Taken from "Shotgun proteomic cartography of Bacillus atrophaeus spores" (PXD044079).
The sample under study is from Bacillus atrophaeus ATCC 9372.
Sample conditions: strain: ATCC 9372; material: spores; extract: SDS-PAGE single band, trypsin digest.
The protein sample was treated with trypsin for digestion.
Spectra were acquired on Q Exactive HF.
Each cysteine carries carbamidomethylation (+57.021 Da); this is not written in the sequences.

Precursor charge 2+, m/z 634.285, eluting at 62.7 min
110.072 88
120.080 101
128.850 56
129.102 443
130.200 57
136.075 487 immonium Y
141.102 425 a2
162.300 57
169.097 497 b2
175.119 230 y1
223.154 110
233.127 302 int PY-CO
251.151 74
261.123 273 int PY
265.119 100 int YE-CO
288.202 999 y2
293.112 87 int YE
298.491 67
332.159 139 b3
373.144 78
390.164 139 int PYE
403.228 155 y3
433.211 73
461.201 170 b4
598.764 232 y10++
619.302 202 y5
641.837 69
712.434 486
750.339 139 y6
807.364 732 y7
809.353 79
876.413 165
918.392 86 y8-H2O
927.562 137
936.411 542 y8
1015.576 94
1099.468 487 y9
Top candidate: APYEGMTDDIR, confident
Explained intensity: 74% | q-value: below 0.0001 | Organism: Bacillus atrophaeus